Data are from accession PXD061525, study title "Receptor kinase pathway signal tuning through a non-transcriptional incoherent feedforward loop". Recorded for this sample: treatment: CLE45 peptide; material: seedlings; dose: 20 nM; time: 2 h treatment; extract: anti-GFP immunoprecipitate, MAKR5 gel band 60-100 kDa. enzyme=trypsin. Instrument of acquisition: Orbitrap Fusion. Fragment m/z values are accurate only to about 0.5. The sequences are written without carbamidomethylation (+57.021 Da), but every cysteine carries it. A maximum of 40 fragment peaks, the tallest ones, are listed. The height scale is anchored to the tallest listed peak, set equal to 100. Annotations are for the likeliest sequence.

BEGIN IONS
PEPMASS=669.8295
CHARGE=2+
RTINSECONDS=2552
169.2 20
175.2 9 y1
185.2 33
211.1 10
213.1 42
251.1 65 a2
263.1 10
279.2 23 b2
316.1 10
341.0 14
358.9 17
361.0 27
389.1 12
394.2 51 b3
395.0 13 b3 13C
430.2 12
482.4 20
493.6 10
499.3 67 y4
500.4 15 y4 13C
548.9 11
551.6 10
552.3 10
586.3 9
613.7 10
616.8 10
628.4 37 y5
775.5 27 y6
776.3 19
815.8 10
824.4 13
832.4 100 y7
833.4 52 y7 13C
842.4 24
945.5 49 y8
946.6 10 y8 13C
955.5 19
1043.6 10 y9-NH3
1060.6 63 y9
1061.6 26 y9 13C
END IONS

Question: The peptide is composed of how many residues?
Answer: The peptide is 11 residues long.

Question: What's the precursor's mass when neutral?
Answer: Evaluating 2 × (m/z − 1.00728) gives 1337.644 Da.

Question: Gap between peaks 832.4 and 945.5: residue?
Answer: The residue matching the gap of 113.1 is leucine or isoleucine (L/I), residue mass 113.1.

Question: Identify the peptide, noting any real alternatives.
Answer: MFDLGFEPQVR [0.99]

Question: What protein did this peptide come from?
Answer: DEAD-box ATP-dependent RNA helicase 24 (RH24, O22907), residues 387 to 397 (not unique: other genes encoding it, 2).

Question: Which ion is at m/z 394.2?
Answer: The signal at m/z 394.2 corresponds to b3, namely the first 3 residues (MFD), charge 1+.

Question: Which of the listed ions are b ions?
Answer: b2 and b3.